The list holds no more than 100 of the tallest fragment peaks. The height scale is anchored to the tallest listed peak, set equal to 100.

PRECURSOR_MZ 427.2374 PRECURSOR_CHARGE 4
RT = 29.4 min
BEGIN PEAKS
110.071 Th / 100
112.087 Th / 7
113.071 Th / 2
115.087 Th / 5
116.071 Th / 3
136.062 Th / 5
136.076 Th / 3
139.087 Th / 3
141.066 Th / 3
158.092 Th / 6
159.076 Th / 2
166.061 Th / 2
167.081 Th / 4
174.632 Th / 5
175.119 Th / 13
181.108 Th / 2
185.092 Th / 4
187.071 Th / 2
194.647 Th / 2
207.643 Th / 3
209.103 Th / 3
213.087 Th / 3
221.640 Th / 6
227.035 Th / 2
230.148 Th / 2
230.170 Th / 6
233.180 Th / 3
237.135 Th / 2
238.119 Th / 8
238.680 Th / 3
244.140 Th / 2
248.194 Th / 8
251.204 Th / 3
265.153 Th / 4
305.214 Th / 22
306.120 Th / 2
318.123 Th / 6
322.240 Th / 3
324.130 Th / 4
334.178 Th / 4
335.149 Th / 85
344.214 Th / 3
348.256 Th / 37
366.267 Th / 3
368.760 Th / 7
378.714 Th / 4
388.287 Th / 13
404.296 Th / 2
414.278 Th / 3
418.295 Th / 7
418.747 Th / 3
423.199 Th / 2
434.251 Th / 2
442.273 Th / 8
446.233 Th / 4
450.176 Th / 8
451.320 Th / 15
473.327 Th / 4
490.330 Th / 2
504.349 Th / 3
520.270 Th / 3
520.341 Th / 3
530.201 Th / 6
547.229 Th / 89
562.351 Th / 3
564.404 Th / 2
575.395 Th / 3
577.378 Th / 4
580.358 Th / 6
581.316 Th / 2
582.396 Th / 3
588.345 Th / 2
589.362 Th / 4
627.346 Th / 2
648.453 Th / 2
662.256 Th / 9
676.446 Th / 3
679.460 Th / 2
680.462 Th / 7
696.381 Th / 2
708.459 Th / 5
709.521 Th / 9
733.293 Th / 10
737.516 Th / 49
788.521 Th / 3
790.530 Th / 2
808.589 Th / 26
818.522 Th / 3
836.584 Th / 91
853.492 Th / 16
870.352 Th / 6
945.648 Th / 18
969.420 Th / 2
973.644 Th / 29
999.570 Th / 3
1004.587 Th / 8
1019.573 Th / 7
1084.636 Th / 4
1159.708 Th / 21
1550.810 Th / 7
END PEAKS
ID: [TMTpro]-K[TMTpro]VHADPDC[Carbamidomethyl]R
Certainty: 0.99
Chemical formula: C60[13C]14H122N18[15N]4O21S
Monoisotopic mass: 1704.9227 Da
Precursor mass error: -1.3 ppm
Matched intensity: 67%
Bond coverage: 8 of 8
Observed mass: 1704.920 Da
Explained peaks:
175.119  y1
335.149  y2
450.176  y3
547.229  y4
662.256  y5
733.293  y6
870.352  y7
969.420  y8
737.516  b1
836.584  b2
973.644  b3
1159.708  b5
580.358  b5 2+
158.092  y1-NH3
318.123  y2-NH3
530.201  y4-NH3
709.521  a1
808.589  a2
945.648  a3
159.076  int AD-CO
181.108  int HA-CO
185.092  int DP-CO
187.071  int AD
209.103  int HA
213.087  int DP
237.135  int VH
324.130  int HAD
423.199  int VHAD
110.071  imm. H
112.087  imm. R-NH3
305.214  cleaved tag

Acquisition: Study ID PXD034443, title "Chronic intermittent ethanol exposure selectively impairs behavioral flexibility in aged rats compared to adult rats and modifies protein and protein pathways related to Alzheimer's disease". Origin (species): Rattus norvegicus. Recorded for this sample: material: hippocampus; time: aged (70 weeks old at start); extract: phosphopeptide enrichment; tmt mix: ethanol gavage and water gavage rats; fraction: 4. Proteolysis: trypsin. The instrument used was Q Exactive HF.